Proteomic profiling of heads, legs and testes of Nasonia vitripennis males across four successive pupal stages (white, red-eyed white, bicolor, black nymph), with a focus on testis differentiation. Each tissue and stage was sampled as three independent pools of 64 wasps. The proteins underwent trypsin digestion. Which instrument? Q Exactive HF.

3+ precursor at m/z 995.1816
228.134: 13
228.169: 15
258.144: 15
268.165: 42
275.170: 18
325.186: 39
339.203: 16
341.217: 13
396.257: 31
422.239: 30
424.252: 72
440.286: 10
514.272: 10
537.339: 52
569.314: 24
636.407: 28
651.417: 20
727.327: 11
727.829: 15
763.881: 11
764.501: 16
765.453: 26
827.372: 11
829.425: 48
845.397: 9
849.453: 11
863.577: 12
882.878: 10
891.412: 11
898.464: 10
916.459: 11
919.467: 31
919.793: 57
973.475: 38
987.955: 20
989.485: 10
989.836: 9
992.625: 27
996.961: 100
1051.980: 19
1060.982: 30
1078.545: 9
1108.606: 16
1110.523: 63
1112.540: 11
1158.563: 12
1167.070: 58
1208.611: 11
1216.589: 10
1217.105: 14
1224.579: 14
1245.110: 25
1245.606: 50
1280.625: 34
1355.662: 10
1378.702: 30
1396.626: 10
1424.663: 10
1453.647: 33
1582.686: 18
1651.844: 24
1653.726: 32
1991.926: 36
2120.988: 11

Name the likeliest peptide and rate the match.
#1 KVPVAGVIVEPIQAEGGDNHGSPYFFQK (0.99)

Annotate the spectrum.
228.13  int(VAG)
228.17  b2
258.14  y2-NH3
268.17  b6-NH3^2
275.17  y2
325.19  int(PVAG)
339.20  int(PIQ)
341.22  int(AGVI)
422.24  y3
424.25  int(PVAGV)
537.34  int(PVAGVI)
569.31  y4
651.42  b7
727.33  y13^2
727.83  y13^2 M+1
764.50  b8
827.37  y15^2
829.43  y6
863.58  b9
882.88  y16-NH3^2
891.41  y16^2
916.46  y7
973.48  y8
987.96  y18-NH3^2
992.63  b10
1051.98  y19-H2O^2
1060.98  y19^2
1110.52  y9
1158.56  y21-NH3^2
1167.07  y21^2
1216.59  y22^2
1224.58  y10
1245.11  y23^2
1245.61  y23^2 M+1
1280.63  y24^2
1378.70  y26^2
1396.63  y12
1453.65  y13
1582.69  y14
1653.73  y15
1991.93  y18
2120.99  y19

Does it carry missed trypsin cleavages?
The chain stayed uncut after K1, which makes 1.

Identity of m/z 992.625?
m/z 992.625 is identified as b10, representing the first 10 residues (KVPVAGVIVE), charge 1+.

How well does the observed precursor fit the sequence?
The theoretical m/z is 995.1819, which gives an error of -0.3 ppm.

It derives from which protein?
(S)-3-amino-2-methylpropionate transaminase (A0A7M7LMN5), residues 276 to 303.